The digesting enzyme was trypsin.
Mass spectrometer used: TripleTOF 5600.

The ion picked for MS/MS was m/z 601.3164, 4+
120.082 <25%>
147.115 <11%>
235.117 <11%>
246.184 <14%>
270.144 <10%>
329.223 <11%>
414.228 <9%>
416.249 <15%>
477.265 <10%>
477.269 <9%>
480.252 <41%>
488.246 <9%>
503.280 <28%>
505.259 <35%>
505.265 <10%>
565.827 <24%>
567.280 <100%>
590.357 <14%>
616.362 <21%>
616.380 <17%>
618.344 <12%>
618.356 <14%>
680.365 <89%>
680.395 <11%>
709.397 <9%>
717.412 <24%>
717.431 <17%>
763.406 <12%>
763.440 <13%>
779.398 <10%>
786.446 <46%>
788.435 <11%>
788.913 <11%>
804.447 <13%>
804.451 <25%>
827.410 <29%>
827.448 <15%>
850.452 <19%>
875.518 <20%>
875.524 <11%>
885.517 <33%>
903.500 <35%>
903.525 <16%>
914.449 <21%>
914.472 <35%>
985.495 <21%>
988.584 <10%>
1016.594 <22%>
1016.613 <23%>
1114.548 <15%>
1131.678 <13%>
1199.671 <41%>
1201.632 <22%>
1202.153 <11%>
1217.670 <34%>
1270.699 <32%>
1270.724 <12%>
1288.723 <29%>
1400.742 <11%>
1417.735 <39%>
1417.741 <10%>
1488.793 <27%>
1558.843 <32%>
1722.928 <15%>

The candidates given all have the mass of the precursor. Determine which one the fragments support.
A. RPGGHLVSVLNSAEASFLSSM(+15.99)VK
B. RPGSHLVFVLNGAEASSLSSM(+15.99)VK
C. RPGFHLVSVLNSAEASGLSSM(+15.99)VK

A
A count of matched b and y ions gives 21 for A, 5 for B and 6 for C.

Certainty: 0.99
Assigned peaks: 120.08 F immonium; 147.12 y1; 246.18 y2; 414.23 y7^2; 416.25 y4-64; 477.27 a5; 480.25 y4; 488.25 b5-17; 503.28 y5-64; 505.27 b5; 565.83 b11^2; 567.28 y5; 590.36 a6; 618.34 b6; 680.37 y6; 717.41 b7; 763.44 y7-64; 779.40 b16-18^2; 786.45 b8-18; 804.45 b8; 827.45 y7; 875.52 a9; 885.52 b9-18; 903.53 b9; 914.47 y8; 985.50 y9; 1016.59 b10; 1114.55 y10; 1199.67 b12-18; 1201.63 parent^2; 1217.67 b12; 1270.70 b13-18; 1288.72 b13; 1400.74 b14-17; 1417.74 b14; 1488.79 b15